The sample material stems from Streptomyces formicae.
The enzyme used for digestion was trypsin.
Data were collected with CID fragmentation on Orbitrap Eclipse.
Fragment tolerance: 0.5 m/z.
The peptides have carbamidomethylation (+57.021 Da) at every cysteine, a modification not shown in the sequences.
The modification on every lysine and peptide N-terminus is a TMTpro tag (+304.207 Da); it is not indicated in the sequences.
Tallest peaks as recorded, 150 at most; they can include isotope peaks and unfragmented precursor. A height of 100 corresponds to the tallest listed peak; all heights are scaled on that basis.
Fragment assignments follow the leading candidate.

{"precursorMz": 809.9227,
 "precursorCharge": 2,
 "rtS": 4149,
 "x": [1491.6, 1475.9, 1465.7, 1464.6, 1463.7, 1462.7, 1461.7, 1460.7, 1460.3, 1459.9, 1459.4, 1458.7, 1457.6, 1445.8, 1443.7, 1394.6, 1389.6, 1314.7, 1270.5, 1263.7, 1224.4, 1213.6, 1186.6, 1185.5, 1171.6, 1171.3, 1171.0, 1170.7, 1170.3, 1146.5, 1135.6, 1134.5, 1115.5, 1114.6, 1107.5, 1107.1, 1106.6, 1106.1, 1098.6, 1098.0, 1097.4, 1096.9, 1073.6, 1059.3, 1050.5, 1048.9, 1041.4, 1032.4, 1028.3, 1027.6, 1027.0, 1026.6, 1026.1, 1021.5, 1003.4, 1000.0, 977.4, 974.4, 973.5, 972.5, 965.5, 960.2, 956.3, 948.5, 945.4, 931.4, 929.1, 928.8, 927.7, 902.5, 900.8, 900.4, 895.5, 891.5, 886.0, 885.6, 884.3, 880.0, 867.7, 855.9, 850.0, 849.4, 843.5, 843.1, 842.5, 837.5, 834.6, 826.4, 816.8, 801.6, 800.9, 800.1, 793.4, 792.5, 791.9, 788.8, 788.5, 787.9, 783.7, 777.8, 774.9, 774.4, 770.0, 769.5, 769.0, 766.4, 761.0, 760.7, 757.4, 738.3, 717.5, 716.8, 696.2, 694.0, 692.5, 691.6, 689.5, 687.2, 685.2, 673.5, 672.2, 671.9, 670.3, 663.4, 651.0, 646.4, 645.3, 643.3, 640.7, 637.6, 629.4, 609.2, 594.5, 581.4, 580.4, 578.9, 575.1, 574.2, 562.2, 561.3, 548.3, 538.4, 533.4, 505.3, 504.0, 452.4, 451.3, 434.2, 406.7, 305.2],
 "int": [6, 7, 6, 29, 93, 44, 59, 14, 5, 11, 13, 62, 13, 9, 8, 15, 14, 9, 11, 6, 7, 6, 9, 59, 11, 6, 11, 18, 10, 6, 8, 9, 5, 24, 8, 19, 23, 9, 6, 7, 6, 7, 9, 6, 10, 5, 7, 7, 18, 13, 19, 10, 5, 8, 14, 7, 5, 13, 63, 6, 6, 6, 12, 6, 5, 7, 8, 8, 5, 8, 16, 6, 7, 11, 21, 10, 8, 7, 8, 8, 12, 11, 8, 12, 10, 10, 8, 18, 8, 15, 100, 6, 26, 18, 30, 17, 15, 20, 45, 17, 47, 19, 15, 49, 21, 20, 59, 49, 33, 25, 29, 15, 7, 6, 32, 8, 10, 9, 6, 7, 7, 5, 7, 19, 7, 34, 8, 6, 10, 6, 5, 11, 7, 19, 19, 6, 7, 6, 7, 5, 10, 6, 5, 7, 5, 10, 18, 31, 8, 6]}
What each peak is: 800.9: parent-H2O++, 973.5: b(6), 1185.5: y(11), 646.4: y(6), 434.2: b(1), 793.4: y(7), 1114.6: y(10), 663.4: b(4), 826.4: b(5), 974.4: b(6) isotope, 956.3: y(8), 1270.5: b(9), 1186.6: y(11) isotope, 645.3: b(4)-H2O, 562.2: b(3), 505.3: b(2), 1115.5: y(10) isotope
Top hit: EAGTYFPSLSSR (confident, 99%)
Mods: only the fixed ones
Molecular formula: C66[13C]7H112N16[15N]2O23
Share of listed intensity explained: 20%
Neutral mass: 1617.831 Da